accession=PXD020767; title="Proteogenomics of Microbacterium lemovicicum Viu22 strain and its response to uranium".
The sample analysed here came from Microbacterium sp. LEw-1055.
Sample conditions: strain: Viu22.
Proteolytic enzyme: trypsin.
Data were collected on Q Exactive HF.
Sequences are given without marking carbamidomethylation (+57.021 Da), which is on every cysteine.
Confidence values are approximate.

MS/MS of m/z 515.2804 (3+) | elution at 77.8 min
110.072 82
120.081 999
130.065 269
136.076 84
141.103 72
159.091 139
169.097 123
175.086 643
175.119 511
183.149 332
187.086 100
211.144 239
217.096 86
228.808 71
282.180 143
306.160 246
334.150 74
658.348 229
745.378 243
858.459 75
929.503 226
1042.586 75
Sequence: FWAPLALSPEEKR (prob. 0.99)
Modified residues: none
Molecular formula: C73H110N18O19
Precursor error: -0.1 ppm
Explained intensity: 74%
Cleavages seen: 7 of 12
Residues whose order the peaks leave open: F1-W2, A3-P4, P9-K12
Peak identities: [(120.081, "Imm-F"), (141.103, "internal AP-CO"), (159.091, "Imm-W"), (169.097, "internal AP"), (175.119, "y1"), (183.149, "internal PL-CO"), (211.144, "internal PL"), (282.180, "internal APL"), (306.160, "a2"), (334.150, "b2"), (658.348, "y5"), (745.378, "y6"), (858.459, "y7"), (929.503, "y8"), (1042.586, "y9")]